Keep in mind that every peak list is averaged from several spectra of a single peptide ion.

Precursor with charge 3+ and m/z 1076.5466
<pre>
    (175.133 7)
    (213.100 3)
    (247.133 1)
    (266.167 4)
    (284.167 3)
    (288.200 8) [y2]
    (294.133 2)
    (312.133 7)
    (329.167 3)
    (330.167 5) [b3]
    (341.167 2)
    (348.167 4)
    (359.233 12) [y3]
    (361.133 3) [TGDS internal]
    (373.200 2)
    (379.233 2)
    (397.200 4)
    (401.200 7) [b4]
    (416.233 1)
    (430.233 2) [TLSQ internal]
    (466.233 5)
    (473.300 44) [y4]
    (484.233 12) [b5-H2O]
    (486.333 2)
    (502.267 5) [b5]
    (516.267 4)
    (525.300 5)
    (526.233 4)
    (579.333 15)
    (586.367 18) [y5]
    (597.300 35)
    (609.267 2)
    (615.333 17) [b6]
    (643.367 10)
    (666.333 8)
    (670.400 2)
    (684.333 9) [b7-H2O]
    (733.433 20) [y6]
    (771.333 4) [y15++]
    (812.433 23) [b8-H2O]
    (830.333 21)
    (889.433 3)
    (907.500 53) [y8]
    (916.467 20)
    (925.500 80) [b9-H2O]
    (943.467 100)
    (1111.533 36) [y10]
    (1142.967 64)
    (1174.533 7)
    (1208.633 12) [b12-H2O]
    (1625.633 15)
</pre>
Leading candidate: ETVATLSQIPVSIFVTGDSGNGM(+15.99)SSFINALR
Match confidence: 90%
Modifications: oxidation on M23 | Elemental formula: C140H227N37O48S | Theoretical neutral mass: 3226.6180 Da | Matched intensity: 50% | Source protein: Immunity-related GTPase family M protein (Irgm, Q6AYC2) | Residues: 69-99

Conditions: Sample organism: Rattus norvegicus. Note that fragmentation was by CID.